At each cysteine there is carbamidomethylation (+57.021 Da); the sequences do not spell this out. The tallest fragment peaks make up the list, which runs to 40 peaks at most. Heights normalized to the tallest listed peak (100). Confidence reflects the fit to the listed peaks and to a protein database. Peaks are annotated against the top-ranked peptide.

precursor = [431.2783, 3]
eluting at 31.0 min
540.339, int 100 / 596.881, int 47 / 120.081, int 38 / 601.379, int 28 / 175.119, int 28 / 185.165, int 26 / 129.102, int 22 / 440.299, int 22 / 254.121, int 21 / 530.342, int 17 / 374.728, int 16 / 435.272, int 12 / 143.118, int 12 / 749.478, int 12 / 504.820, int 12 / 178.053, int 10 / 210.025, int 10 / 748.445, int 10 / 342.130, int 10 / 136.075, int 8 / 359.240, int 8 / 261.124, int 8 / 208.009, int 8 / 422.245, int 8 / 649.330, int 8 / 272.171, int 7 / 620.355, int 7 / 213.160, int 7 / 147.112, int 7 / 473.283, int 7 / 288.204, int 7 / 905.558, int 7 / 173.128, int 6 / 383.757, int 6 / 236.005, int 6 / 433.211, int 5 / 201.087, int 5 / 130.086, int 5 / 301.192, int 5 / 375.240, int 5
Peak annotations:
- y(1)+, 175.119
- y(6)++, 383.757
- y(7)++, 440.299
- y(8)++, 504.820
- y(9)++, 540.339
- y(10)++, 596.881
- b(2)+, 213.160
- y(6)-NH3+, 749.478
- y(6)-NH3++, 375.240
- a(2)+, 185.165
- internal AE, 201.087
Top candidate: VLAEIPRPLKR [very high]
PTMs: none | Elemental formula: C59H106N18O14 | Precursor mass error: -0.4 ppm | Intensity explained: 45% | Species: Mus musculus | Order taken from the database: P6-K10

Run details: Source organism: Mus musculus. Recorded for this sample: material: keratinocytes; genotype: Cre-inducible TurboID-MAP3K1 transgenic. Cleaved with trypsin. These are HCD spectra acquired on Orbitrap Eclipse.